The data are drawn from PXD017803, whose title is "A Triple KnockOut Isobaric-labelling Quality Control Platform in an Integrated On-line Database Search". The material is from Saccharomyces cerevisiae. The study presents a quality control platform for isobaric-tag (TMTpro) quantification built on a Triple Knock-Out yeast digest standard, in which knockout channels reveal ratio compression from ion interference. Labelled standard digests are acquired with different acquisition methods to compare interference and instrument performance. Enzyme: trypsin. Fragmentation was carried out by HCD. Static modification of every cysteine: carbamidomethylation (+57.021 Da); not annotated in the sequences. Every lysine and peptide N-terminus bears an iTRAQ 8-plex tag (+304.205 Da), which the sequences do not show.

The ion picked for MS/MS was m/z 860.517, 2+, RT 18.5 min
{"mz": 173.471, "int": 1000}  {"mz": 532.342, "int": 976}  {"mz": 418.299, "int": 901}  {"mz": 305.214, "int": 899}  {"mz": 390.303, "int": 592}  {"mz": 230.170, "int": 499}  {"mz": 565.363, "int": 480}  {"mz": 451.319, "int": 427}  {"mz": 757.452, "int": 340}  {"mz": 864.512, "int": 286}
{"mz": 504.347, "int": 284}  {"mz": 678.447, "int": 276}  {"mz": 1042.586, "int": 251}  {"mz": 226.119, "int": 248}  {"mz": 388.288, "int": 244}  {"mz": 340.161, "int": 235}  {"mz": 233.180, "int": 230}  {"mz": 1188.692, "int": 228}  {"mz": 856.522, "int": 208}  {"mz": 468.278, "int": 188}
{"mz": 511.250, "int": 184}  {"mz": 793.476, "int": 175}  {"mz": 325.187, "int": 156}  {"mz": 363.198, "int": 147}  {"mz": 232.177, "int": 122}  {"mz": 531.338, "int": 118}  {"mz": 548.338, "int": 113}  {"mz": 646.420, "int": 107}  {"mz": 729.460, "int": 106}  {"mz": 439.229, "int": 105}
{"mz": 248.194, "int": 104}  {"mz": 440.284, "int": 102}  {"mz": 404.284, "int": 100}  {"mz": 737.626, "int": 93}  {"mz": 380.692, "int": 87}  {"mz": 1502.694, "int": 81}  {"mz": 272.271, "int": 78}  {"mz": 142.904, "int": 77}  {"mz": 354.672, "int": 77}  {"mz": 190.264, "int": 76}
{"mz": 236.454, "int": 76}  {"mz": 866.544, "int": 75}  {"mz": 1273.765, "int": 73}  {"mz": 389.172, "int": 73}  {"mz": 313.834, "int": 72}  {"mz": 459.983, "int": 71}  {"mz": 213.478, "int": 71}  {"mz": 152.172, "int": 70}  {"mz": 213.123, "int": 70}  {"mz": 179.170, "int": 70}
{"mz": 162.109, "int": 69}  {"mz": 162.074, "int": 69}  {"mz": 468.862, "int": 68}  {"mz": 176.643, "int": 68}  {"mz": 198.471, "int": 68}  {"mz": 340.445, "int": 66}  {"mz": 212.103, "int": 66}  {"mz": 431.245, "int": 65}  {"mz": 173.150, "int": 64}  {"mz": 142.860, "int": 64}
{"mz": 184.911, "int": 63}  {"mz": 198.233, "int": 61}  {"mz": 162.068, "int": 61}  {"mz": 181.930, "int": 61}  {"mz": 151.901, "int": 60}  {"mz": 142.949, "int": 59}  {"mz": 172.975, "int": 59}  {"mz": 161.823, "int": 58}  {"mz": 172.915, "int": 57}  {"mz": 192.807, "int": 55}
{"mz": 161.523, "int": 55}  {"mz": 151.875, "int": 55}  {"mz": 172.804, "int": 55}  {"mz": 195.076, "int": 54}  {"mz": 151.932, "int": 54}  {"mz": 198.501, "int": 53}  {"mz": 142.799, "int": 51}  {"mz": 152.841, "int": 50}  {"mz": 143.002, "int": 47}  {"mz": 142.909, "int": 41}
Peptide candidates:
#1 LNPQVADINK (confidence 0.99)
Modified residues: only the fixed ones; Formula: C62[13C]14H130N20[15N]2O22; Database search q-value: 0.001; Precursor neutral mass: 1719.019 Da; Order not shown by the fragments: P3-Q4
Fragment ions: 212.103 internal-NP, 226.119 internal-PQ, 305.214 whole tag, 325.187 internal-PQV, 340.161 internal-NPQ, 390.303 a1, 418.299 b1, 439.229 internal-NPQV, 451.319 y1, 504.347 a2, 511.250 internal-PQVAD, 532.342 b2, 548.338 y2-17, 565.363 y2, 678.447 y3, 729.460 a4, 757.452 b4, 793.476 y4, 856.522 b5, 864.512 y5, 1042.586 b7, 1188.692 y8